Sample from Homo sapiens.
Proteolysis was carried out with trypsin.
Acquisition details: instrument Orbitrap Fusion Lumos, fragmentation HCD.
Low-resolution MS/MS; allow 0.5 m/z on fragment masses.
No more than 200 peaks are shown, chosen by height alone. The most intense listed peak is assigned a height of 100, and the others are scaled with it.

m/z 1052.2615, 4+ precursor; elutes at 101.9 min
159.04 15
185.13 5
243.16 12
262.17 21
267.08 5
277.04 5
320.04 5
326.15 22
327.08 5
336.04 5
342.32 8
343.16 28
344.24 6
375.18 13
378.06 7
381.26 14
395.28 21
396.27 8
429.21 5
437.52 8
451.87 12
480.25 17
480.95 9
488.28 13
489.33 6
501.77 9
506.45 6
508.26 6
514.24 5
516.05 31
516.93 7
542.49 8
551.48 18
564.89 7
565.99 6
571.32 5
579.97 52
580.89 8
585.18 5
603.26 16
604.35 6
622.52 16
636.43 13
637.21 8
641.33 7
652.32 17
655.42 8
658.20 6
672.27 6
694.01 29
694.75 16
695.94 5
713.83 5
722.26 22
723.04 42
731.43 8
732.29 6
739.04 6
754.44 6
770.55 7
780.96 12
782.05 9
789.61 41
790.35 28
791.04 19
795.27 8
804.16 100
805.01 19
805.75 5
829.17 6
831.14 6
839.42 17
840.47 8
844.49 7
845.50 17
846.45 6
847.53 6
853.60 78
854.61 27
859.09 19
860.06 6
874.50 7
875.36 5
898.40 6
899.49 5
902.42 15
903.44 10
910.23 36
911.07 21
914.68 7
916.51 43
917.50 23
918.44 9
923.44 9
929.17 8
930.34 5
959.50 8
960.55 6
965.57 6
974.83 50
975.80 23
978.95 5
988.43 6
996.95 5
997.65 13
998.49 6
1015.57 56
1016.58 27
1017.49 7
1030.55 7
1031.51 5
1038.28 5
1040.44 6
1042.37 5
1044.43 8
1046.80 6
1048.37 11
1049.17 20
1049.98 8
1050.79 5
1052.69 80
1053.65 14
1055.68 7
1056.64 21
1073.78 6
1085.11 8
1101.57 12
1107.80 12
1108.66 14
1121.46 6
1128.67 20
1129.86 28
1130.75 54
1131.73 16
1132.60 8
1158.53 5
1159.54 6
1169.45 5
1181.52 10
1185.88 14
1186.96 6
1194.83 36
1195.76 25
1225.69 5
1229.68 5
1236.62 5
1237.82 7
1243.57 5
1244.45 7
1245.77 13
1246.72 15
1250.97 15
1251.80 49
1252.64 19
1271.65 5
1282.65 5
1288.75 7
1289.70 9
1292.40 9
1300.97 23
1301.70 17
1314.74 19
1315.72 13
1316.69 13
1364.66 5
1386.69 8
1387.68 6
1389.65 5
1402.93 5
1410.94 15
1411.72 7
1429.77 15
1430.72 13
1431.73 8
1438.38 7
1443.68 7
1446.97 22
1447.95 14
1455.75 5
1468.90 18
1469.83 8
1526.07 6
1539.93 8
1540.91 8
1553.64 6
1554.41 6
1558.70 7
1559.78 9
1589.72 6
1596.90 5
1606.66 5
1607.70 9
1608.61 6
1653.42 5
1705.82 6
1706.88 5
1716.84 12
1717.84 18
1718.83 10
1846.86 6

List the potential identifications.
{"WRPPDHIGAAGLDGYVLEYCFEGTEDWIVANKDLIDK": 0.99}

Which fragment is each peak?
- 262.17: y2
- 375.18: y3
- 488.28: y4
- 603.26: y5
- 731.43: y6
- 845.50: y7
- 916.51: y8
- 1015.57: y9
- 1128.67: y10
- 1314.74: y11
- 1429.77: y12
- 1558.70: y13
- 1716.84: y15
- 859.09: y15++
- 923.44: y16++
- 1194.83: y20++
- 1300.97: y22++
- 1410.94: y24++
- 343.16: b2
- 652.32: b5
- 789.61: b6
- 395.28: b6++
- 902.42: b7
- 451.87: b7++
- 959.50: b8
- 480.25: b8++
- 1030.55: b9
- 516.05: b9++
- 1101.57: b10
- 551.48: b10++
- 1158.53: b11
- 579.97: b11++
- 1271.65: b12
- 636.43: b12++
- 1386.69: b13
- 694.01: b13++
- 1443.68: b14
- 722.26: b14++
- 1606.66: b15
- 804.16: b15++
- 1705.82: b16
- 853.60: b16++
- 910.23: b17++
- 974.83: b18++
- 1107.80: b20++
- 1181.52: b21++
- 1245.77: b22++
- 1446.97: b26++
- 326.15: b2-NH3
- 159.04: imm(W)
- 604.35: y5 isotope
- 846.45: y7 isotope
- 903.44: b7 isotope
- 917.50: y8 isotope
- 1016.58: y9 isotope
- 1031.51: b9 isotope
- 1315.72: y11 isotope
- 1387.68: b13 isotope
- 1430.72: y12 isotope
- 1706.88: b16 isotope

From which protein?
Isoform 2 of Myosin-binding protein C, slow-type (MYBPC1, Q00872-2), residues 763 to 799 (shared; other genes: 3).

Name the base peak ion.
The peak at m/z 804.16 belongs to b15++, i.e. the first 15 residues (WRPPDHIGAAGLDGY), charge 2+.